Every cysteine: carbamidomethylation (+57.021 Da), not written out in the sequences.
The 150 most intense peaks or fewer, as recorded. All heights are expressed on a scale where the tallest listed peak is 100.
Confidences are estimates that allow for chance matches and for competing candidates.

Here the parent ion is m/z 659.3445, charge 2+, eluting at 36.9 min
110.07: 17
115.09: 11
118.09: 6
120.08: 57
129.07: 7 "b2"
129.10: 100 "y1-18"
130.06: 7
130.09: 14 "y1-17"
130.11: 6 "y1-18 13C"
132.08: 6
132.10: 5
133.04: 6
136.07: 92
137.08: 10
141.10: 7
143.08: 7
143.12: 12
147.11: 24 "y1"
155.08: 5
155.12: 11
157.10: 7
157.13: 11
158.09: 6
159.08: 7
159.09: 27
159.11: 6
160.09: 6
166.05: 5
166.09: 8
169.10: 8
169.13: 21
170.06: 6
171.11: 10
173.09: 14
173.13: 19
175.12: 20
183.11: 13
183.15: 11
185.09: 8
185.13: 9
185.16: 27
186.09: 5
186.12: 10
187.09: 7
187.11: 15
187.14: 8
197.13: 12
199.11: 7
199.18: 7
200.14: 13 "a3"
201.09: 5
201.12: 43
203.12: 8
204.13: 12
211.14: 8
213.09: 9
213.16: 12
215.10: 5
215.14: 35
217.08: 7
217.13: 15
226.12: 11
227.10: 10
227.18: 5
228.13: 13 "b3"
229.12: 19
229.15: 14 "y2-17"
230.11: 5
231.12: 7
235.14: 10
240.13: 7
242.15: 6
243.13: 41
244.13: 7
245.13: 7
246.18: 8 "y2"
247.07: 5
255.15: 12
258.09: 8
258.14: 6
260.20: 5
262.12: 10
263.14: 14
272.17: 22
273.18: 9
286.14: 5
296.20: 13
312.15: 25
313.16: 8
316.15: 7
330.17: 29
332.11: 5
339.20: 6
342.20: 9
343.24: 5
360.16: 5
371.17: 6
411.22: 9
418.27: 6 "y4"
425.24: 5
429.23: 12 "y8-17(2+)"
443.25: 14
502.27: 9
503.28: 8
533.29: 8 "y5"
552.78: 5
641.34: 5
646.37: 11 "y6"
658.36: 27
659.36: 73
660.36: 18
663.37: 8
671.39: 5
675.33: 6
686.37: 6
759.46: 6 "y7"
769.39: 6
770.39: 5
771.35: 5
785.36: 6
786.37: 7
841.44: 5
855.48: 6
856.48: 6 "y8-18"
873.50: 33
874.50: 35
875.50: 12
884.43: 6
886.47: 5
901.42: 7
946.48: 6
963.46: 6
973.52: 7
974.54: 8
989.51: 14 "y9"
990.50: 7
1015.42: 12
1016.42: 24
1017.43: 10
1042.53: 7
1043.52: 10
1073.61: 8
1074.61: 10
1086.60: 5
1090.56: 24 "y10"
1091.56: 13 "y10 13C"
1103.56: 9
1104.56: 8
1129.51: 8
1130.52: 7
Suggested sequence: AGVTDDILDATVK
Confidence: good
Runners-up: none in contention
Modified residues: none
Formula: C56H96N14O22
Theoretical neutral mass: 1316.6824 Da
Precursor error: -6.0 ppm
Matched intensity: 16%

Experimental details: Sample conditions: organism: human gut metagenome; material: feces (ex vivo cultured gut microbiota). Proteolysis: trypsin. Spectra were acquired by HCD fragmentation; the instrument was Orbitrap Exploris 480.